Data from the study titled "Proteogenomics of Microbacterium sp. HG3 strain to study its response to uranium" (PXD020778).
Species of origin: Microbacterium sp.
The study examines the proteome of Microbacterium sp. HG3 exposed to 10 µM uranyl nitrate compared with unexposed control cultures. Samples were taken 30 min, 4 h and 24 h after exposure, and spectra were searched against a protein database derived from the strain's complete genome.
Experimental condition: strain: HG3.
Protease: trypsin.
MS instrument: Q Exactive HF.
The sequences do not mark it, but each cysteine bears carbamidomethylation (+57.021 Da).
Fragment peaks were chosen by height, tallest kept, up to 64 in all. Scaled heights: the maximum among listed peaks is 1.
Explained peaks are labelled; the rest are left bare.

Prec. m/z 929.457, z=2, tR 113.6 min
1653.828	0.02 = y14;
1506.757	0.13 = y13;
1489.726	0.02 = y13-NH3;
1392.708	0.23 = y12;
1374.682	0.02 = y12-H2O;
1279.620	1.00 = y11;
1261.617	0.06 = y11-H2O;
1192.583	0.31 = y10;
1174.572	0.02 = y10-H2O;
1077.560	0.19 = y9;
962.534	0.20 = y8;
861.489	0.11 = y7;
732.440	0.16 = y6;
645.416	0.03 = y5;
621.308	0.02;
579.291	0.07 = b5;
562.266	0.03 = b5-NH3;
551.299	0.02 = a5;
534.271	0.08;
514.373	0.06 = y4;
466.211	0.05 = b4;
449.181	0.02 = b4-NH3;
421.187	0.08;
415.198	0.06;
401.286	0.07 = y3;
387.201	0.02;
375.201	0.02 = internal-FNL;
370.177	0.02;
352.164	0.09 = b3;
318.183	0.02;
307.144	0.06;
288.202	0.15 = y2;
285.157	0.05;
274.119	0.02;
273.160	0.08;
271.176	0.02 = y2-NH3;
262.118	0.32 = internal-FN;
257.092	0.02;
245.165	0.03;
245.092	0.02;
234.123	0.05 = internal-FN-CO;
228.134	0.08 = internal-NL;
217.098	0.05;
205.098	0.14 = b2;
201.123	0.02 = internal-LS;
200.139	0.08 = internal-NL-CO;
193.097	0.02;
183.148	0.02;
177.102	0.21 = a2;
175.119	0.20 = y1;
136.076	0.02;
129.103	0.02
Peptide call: GFFNLSDDTESMLILR
Reliability: very strong
PTMs: none; Chemical formula: C82H128N20O27S; Matched intensity: 86%; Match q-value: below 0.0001; Order not fixed by the main ion series: G1-F2